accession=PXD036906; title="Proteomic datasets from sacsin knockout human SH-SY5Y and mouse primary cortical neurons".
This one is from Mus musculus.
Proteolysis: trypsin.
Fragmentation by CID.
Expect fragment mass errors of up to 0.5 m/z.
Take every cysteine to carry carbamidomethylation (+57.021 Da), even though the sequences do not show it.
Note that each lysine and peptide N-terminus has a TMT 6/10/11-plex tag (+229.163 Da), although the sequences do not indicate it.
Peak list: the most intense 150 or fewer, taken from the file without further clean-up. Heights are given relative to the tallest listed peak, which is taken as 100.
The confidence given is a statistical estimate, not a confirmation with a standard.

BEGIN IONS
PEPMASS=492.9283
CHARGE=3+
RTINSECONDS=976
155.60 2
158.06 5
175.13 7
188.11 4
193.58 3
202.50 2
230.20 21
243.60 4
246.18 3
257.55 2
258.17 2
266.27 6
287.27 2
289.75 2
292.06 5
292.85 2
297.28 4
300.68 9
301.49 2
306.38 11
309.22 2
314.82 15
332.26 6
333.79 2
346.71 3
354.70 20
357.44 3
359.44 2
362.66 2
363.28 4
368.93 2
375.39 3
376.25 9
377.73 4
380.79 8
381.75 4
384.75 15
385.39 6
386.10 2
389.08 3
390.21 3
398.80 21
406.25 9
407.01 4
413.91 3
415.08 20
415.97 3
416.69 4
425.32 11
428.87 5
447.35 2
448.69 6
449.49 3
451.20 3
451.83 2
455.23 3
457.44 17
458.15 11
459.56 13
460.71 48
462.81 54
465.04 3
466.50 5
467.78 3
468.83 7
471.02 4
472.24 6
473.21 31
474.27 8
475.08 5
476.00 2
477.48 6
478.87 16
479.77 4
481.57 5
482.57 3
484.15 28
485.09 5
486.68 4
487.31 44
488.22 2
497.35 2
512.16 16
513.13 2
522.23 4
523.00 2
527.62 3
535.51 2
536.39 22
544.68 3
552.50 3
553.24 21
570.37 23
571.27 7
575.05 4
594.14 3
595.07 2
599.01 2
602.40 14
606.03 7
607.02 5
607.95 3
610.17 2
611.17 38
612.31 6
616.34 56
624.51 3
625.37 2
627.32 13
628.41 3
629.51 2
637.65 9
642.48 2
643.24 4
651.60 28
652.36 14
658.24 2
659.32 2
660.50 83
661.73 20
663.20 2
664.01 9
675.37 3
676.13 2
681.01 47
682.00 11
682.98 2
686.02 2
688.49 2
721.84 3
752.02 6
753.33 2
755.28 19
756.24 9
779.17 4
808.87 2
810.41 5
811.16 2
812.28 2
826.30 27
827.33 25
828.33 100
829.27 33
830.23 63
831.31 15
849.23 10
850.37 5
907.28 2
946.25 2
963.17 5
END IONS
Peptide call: RQNPAQFCAR
Confidence: confident
Other contenders: nothing close
Mods: only the fixed ones
Molecular formula: C59[13C]4H102N21[15N]O17S
Theoretical neutral mass: 1475.7619 Da
Mass error: +0.8 ppm
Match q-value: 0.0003
From protein: Reticulophagy regulator 2 (Retreg2, Q6NS82)
Position in protein: 175-184
Order not fixed by the main ion series: R1-N3, P4-A5
Fragment annotation: 175.13 y_1, 246.18 y_2, 314.82 b_3^2, 398.80 b_5^2, 406.25 y_3, 425.32 y_7^2, 462.81 b_6^2, 487.31 prec-H2O^3, 536.39 b_7^2, 553.24 y_4, 616.34 b_8^2, 849.23 y_7, 850.37 y_7 isotope